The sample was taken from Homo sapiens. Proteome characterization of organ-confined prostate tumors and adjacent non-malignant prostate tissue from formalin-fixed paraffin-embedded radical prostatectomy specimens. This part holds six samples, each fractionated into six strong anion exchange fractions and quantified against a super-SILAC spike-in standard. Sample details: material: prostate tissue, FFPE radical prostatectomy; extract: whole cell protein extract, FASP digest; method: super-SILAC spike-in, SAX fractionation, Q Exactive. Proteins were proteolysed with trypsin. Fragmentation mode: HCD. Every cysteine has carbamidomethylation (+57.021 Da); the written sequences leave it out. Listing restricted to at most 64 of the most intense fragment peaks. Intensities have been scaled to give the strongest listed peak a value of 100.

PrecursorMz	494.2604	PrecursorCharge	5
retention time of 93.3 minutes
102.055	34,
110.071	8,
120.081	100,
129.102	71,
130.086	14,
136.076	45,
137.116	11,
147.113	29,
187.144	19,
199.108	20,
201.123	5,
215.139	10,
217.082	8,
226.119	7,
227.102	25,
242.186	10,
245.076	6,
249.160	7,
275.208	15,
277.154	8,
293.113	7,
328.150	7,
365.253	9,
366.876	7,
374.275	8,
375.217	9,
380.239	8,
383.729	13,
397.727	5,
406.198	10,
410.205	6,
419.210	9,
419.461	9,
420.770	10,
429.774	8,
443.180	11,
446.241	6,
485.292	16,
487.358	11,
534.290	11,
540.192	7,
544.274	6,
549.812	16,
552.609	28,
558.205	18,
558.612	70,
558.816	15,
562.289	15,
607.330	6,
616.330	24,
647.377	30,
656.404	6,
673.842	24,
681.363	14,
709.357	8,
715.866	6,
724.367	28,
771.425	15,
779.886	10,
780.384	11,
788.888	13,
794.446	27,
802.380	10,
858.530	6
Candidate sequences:
#1 IKIYEFPETDDEEENKLVKK (99%)
Mods: none | Elemental formula: C111H175N25O38 | Precursor error: +5.1 ppm | Intensity explained: 76% | Protein match: Septin-7 (SEPTIN7, Q16181)
Fragment assignments: 102.055 = E immonium, 120.081 = F immonium, 129.102 = y1-H2O, 130.086 = y1-NH3, 136.076 = Y immonium, 147.113 = y1, 199.108 = int(PE-CO), 217.082 = int(TD), 227.102 = int(PE), 242.186 = b2, 245.076 = int(DE), 249.160 = int(IY-CO), 275.208 = y2, 277.154 = int(IY), 293.113 = int(YE), 328.150 = int(PET), 365.253 = y6^2, 374.275 = y3, 397.727 = b6^2, 406.198 = int(IYE), 420.770 = y7-H2O^2, 429.774 = y7^2, 443.180 = int(PETD), 485.292 = y8-H2O^2, 487.358 = y4, 534.290 = int(KIYE), 549.812 = y9-H2O^2, 558.205 = int(PETDD), 558.612 = y14^3, 558.816 = y9^2, 607.330 = y10-H2O^2, 616.330 = y10^2, 647.377 = b5, 673.842 = y11^2, 724.367 = y12^2, 779.886 = y13-H2O^2, 780.384 = y13-H2O^2 isotope, 788.888 = y13^2, 794.446 = b6